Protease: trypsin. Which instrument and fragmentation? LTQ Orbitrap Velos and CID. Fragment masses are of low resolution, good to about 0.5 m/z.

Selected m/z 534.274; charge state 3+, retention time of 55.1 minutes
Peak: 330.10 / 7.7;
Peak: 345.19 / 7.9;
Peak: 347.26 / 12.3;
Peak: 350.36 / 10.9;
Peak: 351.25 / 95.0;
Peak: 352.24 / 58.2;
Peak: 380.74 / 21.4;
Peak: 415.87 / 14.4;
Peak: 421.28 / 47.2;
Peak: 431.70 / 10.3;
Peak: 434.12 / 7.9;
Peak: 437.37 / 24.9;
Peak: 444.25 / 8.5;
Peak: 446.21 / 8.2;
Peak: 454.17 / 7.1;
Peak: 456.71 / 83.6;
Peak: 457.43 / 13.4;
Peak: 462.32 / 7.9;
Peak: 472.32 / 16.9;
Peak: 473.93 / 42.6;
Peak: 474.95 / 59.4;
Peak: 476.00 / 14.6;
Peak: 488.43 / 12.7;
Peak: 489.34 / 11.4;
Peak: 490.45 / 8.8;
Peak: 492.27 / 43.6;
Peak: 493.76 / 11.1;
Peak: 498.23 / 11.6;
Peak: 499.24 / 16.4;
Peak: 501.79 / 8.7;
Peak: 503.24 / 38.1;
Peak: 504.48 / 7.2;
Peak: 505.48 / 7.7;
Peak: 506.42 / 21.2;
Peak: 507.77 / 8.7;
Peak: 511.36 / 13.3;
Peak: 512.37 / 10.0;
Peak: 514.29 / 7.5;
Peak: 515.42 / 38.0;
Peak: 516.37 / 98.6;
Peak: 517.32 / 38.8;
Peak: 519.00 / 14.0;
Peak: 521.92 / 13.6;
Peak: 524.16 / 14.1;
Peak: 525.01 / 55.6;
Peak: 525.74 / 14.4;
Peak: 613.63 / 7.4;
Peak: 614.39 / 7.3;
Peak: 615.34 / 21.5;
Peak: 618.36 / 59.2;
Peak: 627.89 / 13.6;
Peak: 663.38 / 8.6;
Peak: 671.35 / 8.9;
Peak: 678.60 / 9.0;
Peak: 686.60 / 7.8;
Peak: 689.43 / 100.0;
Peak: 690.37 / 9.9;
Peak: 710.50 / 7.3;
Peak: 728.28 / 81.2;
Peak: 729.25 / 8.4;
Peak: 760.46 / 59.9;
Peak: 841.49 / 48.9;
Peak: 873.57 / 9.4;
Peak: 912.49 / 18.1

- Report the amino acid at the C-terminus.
  K = lysine.

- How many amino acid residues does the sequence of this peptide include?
  The peptide has 16 residues.

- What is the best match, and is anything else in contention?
  LDEDAALLAADGVAEK (high)

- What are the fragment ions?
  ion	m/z
y7	689.43
b9++	456.71
b15++ or b7	728.28
y8	760.46
y6	618.36
b8	841.49
b8++	421.28
b10++	492.27
y5	503.24
y9++	437.37
b6	615.34
y8++	380.74
b9	912.49
b13++	627.89
y3	347.26
y10++	493.76
y7 13C	690.37
y9	873.57
y7-H2O	671.35
b14++	663.38
y4	446.21
y7++	345.19
b7-H2O	710.50

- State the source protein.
  Large ribosomal subunit protein uL15 (rpl15, A0A6C0UYD0), residues 70 to 85; number of other genes with the same peptide: 1.

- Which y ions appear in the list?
  y3, y4, y5, y6, y7, y8, y9 and y10.

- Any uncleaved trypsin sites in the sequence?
  None present.